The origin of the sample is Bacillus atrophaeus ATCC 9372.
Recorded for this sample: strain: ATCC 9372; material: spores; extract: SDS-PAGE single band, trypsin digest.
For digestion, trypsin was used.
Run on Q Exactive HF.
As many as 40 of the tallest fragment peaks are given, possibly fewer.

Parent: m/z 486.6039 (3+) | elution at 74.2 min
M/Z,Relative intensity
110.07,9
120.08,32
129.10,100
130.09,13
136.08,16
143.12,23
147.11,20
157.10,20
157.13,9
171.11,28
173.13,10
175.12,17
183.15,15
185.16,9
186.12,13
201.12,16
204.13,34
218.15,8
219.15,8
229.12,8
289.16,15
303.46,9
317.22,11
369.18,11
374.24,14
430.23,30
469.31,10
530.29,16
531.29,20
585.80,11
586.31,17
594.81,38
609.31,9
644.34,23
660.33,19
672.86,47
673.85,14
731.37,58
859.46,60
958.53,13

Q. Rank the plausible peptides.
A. {"LGVETVKAELENR": 0.99}

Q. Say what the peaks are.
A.
  129.10 internal-GV-CO
  143.12 a2
  157.10 internal-GV
  171.11 b2
  173.13 internal-TV-CO
  175.12 y1
  201.12 internal-TV
  229.12 internal-VE
  289.16 y2
  430.23 y7++
  530.29 y9++
  531.29 y4
  585.80 y10-H2O++
  594.81 y10++
  644.34 y11++
  660.33 y5
  672.86 y12++
  731.37 y6
  859.46 y7
  958.53 y8

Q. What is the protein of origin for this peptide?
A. Sulfite reductase [NADPH] hemoprotein beta-component (cysI, A0ABM5M115), residues 315 to 327.